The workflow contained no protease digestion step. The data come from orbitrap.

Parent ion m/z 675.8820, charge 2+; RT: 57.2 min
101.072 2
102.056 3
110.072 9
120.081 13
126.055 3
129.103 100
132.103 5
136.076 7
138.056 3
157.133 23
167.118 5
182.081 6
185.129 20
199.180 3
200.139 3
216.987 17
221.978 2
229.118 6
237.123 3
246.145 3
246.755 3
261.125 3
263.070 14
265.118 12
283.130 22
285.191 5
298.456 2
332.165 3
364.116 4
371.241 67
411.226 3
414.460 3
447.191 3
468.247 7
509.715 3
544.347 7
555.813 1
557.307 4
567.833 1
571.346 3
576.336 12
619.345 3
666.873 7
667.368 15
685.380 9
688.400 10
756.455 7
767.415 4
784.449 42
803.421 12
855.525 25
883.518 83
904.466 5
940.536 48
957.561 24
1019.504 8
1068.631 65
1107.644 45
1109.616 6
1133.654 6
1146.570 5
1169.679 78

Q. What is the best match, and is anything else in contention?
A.
  RLWQTVVGKTY, 0.99

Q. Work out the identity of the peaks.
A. 883.518 b7, 1169.679 b10, 1068.631 b9, 940.536 b8, 784.449 b6, 855.525 a7, 283.130 y2, 667.368 precursor-17^2, 265.118 y2-18, 576.336 b10-18^2, 685.380 b5, 136.076 immonium Y, 666.873 precursor-18^2, 756.455 a6, 468.247 y4, 182.081 y1, 285.191 internal VGK, 411.226 y3, 101.072 immonium Q

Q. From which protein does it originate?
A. Serine-threonine kinase receptor-associated protein (STRAP, Q9Y3F4), residues 290 to 300.

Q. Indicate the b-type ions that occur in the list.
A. b5, b6, b7, b8, b9 and b10.

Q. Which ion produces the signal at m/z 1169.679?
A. m/z: 1169.679 | Ion: b10 | Description: the first 10 residues (RLWQTVVGKT), charge 1+

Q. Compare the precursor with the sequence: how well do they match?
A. The calculated value is m/z 675.8801, and the resulting error is +2.9 ppm.